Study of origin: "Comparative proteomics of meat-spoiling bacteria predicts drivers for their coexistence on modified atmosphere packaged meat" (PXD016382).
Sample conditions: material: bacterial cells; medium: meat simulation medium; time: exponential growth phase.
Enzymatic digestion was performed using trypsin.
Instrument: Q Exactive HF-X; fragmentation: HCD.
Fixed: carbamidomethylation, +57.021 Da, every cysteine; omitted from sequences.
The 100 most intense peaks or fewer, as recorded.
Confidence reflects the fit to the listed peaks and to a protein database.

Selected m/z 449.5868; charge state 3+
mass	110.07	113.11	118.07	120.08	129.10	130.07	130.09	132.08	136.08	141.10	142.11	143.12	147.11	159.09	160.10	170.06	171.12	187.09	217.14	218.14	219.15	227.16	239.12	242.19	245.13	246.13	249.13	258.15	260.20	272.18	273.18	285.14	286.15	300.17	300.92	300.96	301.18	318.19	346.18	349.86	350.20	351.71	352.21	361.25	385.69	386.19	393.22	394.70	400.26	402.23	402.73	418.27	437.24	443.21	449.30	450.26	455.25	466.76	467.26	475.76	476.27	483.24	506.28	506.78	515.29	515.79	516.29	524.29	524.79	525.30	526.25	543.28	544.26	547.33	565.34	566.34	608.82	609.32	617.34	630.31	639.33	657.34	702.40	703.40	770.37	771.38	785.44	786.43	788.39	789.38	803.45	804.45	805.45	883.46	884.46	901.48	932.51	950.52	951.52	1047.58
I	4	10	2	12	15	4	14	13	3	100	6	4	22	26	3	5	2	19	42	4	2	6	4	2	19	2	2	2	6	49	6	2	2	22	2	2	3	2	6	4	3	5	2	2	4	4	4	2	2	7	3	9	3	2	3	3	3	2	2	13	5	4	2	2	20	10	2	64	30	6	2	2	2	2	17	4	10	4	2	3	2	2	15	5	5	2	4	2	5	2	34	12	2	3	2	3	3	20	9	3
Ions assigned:
- y1 +K, 147.11
- y2 +L, 260.20
- y3 +T, 361.25
- y4 +G, 418.27
- y5 +F, 565.34
- y6 +H, 702.40
- y6^2, 351.71
- y7 +T, 803.45
- y7^2, 402.23
- y8 +F, 950.52
- y8^2, 475.76
- y9 +P, 1047.58
- y9^2, 524.29
- y9^3, 349.86
- y10^2 +W, 617.34
- b2 +IW, 300.17
- y1-18, 129.10
- y1-17, 130.09
- y2-18, 242.19
- y4-18, 400.26
- y5-18, 547.33
- y7-18, 785.44
- y7-17, 786.43
- y7-18^2, 393.22
- y8-18, 932.51
- y8-18^2, 466.76
- y9-18^2, 515.29
- y10-17^2, 608.82
- a2, 272.18
- PF-28 internal, 217.14
- TH internal, 239.12
- PF internal, 245.13
- FT internal, 249.13
- HF internal, 285.14
- PFT internal, 346.18
- FTH internal, 386.19
- THFG internal, 443.21
- PFTH internal, 483.24
- PFTHF internal, 630.31
- imm(H), 110.07
- imm(F), 120.08
- imm(W), 159.09
- imm(W)+i, 160.10
- PF-28 internal+i, 218.14
- PF internal+i, 246.13
- a2+i, 273.18
- b2+i, 301.18
- y9^3+i, 350.20
- y6^2+i, 352.21
- y7^2+i, 402.73
- y8-18^2+i, 467.26
- y8^2+i, 476.27
- y9-18^2+i, 515.79
- y9-18^2+2i, 516.29
- y9^2+i, 524.79
- y9^2+2i, 525.30
- y5+i, 566.34
- y10-17^2+i, 609.32
- y6+i, 703.40
- y7+i, 804.45
- y7+2i, 805.45
- y8+i, 951.52
Best hit: IWPFTHFGTLK, confident
Modified residues: none | Elemental formula: C68H95N15O14 | Calculated mass: 1345.7183 Da | Precursor error: +15.0 ppm | Share of listed intensity explained: 72% | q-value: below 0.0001 | Organism: Carnobacterium divergens | Measured neutral mass: 1345.739 Da